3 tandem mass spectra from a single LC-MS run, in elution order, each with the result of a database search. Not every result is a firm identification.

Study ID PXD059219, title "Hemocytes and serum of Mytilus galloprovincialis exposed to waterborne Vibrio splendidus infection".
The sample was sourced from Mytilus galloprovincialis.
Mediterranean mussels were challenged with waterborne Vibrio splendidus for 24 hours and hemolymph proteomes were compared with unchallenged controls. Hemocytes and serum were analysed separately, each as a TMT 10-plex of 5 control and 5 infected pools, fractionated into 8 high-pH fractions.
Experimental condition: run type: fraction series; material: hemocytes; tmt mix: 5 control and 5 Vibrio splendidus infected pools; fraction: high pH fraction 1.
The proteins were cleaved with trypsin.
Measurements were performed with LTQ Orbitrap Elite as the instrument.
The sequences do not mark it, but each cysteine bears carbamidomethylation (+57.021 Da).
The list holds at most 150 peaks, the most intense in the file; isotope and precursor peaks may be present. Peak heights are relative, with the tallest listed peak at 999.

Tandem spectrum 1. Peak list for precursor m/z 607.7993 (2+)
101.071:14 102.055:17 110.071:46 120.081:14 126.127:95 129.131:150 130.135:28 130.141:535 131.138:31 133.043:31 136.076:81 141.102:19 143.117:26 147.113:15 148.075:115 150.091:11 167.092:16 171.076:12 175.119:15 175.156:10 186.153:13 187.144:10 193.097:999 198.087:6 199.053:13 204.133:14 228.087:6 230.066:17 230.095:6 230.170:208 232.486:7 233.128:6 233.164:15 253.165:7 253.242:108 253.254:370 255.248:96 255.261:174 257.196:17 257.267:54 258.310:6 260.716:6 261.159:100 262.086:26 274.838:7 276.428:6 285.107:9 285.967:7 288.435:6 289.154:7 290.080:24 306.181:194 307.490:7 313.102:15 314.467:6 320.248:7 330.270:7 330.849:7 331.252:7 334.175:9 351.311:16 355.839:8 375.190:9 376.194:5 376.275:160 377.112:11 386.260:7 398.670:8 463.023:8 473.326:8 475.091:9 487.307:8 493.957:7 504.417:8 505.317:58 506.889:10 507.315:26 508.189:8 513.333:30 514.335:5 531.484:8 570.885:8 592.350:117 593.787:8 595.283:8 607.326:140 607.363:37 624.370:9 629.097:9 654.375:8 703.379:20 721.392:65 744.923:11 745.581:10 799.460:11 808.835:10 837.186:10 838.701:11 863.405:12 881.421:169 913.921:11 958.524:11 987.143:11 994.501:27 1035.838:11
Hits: no reliable match

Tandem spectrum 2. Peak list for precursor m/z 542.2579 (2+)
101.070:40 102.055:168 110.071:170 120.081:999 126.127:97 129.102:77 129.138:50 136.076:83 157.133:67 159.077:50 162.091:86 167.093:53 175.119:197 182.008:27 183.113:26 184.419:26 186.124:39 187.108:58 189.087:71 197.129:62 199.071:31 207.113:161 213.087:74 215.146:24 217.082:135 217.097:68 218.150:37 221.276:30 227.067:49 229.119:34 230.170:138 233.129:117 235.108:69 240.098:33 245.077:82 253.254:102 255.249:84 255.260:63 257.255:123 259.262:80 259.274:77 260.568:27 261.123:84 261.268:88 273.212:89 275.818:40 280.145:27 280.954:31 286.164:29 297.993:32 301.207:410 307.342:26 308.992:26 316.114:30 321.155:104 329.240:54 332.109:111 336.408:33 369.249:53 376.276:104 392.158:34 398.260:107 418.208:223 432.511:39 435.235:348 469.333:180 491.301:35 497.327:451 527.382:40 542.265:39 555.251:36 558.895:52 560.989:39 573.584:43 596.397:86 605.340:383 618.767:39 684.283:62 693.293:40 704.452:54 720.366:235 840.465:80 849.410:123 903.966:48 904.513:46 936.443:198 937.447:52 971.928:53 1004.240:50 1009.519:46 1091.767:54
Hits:
- FSEDAVPYR [0.95]
Explained intensity: 40% | Taxon: Mytilus galloprovincialis
Peak labels:
m/z 175.119: y1
m/z 435.235: y3
m/z 605.340: y5
m/z 720.366: y6
m/z 849.410: y7
m/z 936.443: y8
m/z 235.108: b2
m/z 321.155: y2-NH3
m/z 418.208: y3-NH3
m/z 217.097: b2-H2O
m/z 207.113: a2
m/z 316.114: int EDA
m/z 332.109: int SED
m/z 102.055: E immonium
m/z 120.081: F immonium
m/z 136.076: Y immonium
m/z 937.447: y8 isotope

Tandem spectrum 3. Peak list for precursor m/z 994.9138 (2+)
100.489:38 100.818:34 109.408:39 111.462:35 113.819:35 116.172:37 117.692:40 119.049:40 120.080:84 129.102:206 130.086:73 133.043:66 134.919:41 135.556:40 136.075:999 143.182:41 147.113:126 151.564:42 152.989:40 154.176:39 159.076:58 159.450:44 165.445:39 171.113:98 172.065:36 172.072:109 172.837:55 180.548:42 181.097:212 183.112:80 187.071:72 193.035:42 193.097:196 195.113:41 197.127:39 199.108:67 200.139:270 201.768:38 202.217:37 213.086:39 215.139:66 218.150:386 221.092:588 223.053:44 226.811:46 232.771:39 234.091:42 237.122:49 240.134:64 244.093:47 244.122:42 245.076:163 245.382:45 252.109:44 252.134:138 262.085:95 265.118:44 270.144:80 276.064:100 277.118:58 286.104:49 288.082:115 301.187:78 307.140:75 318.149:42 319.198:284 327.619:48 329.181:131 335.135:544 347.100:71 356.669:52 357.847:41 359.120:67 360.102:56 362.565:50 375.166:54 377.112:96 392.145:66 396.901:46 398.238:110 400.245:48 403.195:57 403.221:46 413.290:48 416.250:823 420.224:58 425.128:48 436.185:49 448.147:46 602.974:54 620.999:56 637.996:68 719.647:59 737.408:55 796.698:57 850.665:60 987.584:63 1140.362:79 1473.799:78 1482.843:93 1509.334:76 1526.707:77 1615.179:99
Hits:
- YGNITCDAGDDEFDPTAK [0.65]
Peak labels:
m/z 147.113: y1
m/z 218.150: y2
m/z 319.198: y3
m/z 416.250: y4
m/z 221.092: b2
m/z 335.135: b3
m/z 129.102: y1-H2O
m/z 130.086: y1-NH3
m/z 200.139: y2-H2O
m/z 301.187: y3-H2O
m/z 398.238: y4-H2O
m/z 193.097: a2
m/z 307.140: a3
m/z 159.076: int DA-CO
m/z 171.113: int PT-CO
m/z 172.072: int GN
m/z 181.097: int PT-H2O
m/z 187.071: int DA
m/z 197.127: int IT-H2O
m/z 199.108: int PT
m/z 213.086: int DP
m/z 215.139: int IT
m/z 234.091: int TC-CO
m/z 244.093: int DAG
m/z 245.076: int DE
m/z 252.134: int PTA-H2O
m/z 262.085: int TC
m/z 270.144: int PTA
m/z 276.064: int CD
m/z 277.118: int EF
m/z 288.082: int GDD
m/z 329.181: int NIT
m/z 347.100: int CDA
m/z 359.120: int DAGD
m/z 360.102: int DDE
m/z 375.166: int ITC
m/z 377.112: int TCD
m/z 392.145: int DEF
m/z 448.147: int TCDA
m/z 120.080: F immonium
m/z 133.043: C(cam) immonium
m/z 136.075: Y immonium